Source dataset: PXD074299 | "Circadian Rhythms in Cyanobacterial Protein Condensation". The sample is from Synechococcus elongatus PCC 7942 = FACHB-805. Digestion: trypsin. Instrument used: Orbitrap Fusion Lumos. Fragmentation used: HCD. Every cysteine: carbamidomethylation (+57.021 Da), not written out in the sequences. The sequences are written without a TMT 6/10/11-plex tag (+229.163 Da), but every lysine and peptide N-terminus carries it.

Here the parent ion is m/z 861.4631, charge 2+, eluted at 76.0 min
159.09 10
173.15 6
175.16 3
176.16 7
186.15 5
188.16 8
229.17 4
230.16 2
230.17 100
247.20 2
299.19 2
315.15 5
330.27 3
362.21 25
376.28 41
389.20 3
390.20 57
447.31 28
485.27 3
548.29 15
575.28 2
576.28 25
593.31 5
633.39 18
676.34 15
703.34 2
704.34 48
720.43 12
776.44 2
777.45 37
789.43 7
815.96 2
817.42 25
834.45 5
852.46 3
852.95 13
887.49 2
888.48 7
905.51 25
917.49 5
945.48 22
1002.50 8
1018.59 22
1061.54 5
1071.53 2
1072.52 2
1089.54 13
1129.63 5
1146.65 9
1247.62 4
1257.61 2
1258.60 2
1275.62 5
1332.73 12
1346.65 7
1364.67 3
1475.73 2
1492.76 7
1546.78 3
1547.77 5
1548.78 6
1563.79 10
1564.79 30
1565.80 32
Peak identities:
159.09,imm(W)
230.17,cleaved tag
315.15,internal-WQ
362.21,a1
376.28,y1
390.20,b1
447.31,y2
548.29,a2
576.28,b2
633.39,y3
676.34,a3
704.34,b3
720.43,y4
777.45,y5
789.43,a4
817.42,b4
852.46,precursor-H2O++
852.95,precursor-NH3++
887.49,y6-H2O
888.48,y6-NH3
905.51,y6
917.49,a5
945.48,b5
1002.50,b6
1018.59,y7
1061.54,a7
1071.53,b7-H2O
1072.52,b7-NH3
1089.54,b7
1129.63,y8-NH3
1146.65,y8
1247.62,a8
1257.61,b8-H2O
1258.60,b8-H2O isotope
1275.62,b8
1332.73,y9
1346.65,b9
ID: CWQLQGSWAK
Reliability: 0.99
Mods: only the fixed ones
Theoretical neutral mass: 1720.9125 Da
Explained intensity: 80%
From protein: DUF2996 domain-containing protein (Synpcc7942_1908, Q31LY1)
Order not shown by the fragments: none